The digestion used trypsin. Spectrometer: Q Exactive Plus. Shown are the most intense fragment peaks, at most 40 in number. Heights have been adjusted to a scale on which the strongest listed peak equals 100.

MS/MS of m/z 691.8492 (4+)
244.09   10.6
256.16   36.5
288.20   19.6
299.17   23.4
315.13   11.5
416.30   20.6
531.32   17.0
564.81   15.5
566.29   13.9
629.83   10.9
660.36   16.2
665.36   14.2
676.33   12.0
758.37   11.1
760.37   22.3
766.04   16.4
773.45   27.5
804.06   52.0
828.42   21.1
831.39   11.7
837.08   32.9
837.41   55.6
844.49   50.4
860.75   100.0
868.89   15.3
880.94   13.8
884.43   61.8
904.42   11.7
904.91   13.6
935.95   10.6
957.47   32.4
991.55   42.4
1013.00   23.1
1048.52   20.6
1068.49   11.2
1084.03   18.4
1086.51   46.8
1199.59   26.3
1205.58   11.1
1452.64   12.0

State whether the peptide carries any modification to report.
Nope.

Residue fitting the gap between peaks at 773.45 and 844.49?
With a residue mass of 71.04, alanine (A) matches the gap of 71.04.

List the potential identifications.
IAAVDQAAHQMIEEEHFAIEDIKR (near certain, 99%)

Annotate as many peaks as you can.
- y(3), 416.30
- y(4), 531.32
- y(5), 660.36
- y(6), 773.45
- y(7), 844.49
- y(8), 991.55
- y(9)²⁺, 564.81
- y(12)²⁺, 758.37
- y(16)²⁺, 1013.00
- y(17)²⁺, 1048.52
- y(18)²⁺, 1084.03
- y(20)²⁺, 1205.58
- y(20)³⁺, 804.06
- y(21)³⁺, 837.08
- y(22)³⁺, 860.75
- y(23)³⁺, 884.43
- b(3), 256.16
- y(15)-NH3²⁺, 935.95
- internal DQ, 244.09
- internal DQA, 315.13
- y(21)³⁺ M+1, 837.41